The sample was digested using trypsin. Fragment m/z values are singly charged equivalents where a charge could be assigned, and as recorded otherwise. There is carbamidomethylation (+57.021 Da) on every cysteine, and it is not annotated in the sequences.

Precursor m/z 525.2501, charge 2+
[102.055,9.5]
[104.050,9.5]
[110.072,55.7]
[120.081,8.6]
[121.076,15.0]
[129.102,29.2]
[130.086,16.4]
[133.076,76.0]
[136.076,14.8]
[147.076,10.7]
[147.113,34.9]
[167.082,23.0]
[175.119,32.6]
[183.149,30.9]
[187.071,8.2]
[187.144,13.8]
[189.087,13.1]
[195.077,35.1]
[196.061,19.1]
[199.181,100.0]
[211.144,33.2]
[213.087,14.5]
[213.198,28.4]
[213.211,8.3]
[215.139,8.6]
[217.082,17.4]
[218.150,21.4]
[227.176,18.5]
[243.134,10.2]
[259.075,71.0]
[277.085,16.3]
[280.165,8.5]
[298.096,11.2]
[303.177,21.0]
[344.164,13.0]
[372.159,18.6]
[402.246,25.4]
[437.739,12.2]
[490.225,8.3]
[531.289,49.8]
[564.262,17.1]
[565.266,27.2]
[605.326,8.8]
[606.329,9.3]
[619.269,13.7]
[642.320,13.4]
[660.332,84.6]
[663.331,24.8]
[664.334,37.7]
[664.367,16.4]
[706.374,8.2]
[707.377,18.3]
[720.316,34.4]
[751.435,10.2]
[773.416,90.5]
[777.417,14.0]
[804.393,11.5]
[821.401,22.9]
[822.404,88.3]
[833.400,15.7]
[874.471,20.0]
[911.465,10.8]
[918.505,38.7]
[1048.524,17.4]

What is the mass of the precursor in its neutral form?
Take the m/z, subtract 1.00728, multiply what remains by 2, and you get 1048.486 Da.

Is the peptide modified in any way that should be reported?
Yes, namely oxidation on M2.

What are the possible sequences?
#1 EM[Oxidation]IEEVQR - very strong

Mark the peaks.
m/z 175.119: y1
m/z 303.177: y2
m/z 402.246: y3
m/z 531.289: y4
m/z 660.332: y5
m/z 773.416: y6
m/z 277.085: b2
m/z 642.320: y5-H2O
m/z 213.087: b2-CH4SO
m/z 259.075: b2-H2O
m/z 372.159: b3-H2O
m/z 102.055: a1

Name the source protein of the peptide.
ALG-2 interacting protein X-like (HMA9, Q75WV0, Nicotiana tabacum), residues 719 to 726; the same sequence is also encoded elsewhere (other genes: 1).

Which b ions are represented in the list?
b2.

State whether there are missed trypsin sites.
No missed cleavages.

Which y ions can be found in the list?
y1, y2, y3, y4, y5 and y6.